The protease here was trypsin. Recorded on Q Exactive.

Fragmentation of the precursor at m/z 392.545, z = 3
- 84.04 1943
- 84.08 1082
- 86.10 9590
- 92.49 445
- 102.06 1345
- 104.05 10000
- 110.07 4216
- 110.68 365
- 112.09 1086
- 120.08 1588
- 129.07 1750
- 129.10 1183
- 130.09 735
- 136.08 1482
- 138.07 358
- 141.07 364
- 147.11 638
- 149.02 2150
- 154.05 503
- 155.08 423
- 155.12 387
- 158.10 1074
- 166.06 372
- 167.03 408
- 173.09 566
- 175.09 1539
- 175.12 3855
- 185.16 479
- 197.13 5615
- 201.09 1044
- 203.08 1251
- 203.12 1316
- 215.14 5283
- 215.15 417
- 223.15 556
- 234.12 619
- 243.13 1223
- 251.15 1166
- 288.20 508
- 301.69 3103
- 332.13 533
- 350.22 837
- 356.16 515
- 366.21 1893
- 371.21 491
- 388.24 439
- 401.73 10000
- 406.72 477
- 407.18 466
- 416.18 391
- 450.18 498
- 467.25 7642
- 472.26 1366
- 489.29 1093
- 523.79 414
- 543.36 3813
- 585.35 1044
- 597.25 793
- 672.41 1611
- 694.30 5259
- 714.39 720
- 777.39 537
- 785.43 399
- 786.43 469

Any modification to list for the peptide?
No, nothing to report.

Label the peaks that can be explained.
175.12 -> y1 +R, 388.24 -> y3 +GR, 489.29 -> y4 +T, 301.69 -> y5^2+ +L, 366.21 -> y6^2+ +E, 401.73 -> y7^2+ +A, 467.25 -> y8^2+ +M, 523.79 -> y9^2+ +I, 243.13 -> b2 +EI, 371.21 -> y3-NH3, 472.26 -> y4-NH3, 585.35 -> y5-NH3, 714.39 -> y6-NH3, 785.43 -> y7-NH3, 356.16 -> b3-H2O, 102.06 -> a1, 215.14 -> a2, 173.09 -> internal AE-CO, 175.09 -> internal MA-CO, 201.09 -> internal AE, 203.08 -> internal MA, 332.13 -> internal MAE, 84.04 -> imm. E-H2O, 86.10 -> imm. L/I, 104.05 -> imm. M, 112.09 -> imm. R-NH3

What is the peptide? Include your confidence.
EIMAELTGRR
Chance of being right: 0.99
Lower-ranked matches: none